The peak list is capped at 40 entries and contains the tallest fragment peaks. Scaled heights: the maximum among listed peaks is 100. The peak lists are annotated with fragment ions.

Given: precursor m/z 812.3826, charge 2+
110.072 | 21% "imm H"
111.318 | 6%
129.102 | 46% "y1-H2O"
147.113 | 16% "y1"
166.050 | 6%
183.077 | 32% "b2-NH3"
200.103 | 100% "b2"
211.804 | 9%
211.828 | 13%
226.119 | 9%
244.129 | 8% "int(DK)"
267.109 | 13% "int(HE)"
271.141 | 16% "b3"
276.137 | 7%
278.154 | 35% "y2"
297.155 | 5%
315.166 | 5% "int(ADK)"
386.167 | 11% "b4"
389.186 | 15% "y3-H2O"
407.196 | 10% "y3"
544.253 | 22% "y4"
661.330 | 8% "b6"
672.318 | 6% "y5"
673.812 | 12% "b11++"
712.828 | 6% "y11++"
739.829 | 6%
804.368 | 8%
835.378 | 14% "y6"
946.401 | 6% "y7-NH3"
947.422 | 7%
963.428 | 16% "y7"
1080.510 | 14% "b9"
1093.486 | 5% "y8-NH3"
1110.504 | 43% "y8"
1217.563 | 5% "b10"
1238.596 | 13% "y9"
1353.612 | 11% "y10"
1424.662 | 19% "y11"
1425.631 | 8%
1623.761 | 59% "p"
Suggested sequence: AQADKFQYQHEMK [99%]
Modified residues: none | Mass error: -0.3 ppm | Intensity explained: 87% | Bonds covered: 11 of 12 | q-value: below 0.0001 | Organism: Bacillus subtilis | Observed mass: 1622.751 Da

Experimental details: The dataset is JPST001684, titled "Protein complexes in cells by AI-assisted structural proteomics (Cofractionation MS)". Taxon: Bacillus subtilis subsp. subtilis str. 168. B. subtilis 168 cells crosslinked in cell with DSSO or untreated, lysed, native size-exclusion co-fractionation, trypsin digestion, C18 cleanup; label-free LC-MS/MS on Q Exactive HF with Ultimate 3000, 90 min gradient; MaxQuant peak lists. Experimental condition: strain: 168. Peptides were generated by digestion with trypsin.